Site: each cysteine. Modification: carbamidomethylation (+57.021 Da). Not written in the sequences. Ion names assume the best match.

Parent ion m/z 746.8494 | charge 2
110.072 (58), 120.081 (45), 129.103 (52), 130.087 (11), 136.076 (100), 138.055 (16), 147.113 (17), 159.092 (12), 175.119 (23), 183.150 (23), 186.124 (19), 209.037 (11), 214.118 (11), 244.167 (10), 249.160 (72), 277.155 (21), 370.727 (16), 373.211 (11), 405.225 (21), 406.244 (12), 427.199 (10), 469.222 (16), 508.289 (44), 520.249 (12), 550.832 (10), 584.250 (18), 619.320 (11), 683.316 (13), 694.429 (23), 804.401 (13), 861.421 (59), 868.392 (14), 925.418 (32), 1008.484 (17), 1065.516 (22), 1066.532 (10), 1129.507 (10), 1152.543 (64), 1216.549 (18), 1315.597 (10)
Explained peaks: [(175.119, "y1 +R"), (469.222, "y3 +FM(ox)"), (584.250, "y4 +D"), (683.316, "y5 +V"), (868.392, "y7 +GQ"), (925.418, "y8 +G"), (1129.507, "y10 +GF"), (1216.549, "y11 +S"), (277.155, "b2 +IY"), (405.225, "y3-64"), (520.249, "y4-64"), (619.320, "y5-64"), (804.401, "y7-64"), (861.421, "y8-64"), (1008.484, "y9-64"), (1065.516, "y10-64"), (1152.543, "y11-64"), (1315.597, "y12-64"), (249.160, "a2"), (120.081, "immonium F"), (136.076, "immonium Y")]
Putative peptide: IYSGFGGQVDFM(ox)R 0.99
Modified residues: oxidation on M12; Chemical formula: C67H97N17O20S; Bonds covered: 8 of 12; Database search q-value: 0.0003; Protein's organism: Trichuris suis; Order not fixed by the main ion series: I1-Y2, G4-F5, G7-Q8, F11-M12

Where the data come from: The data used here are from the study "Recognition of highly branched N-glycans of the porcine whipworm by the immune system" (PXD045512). Material from Trichuris suis was analysed. Protein cleavage by trypsin. Instrument | Q Exactive.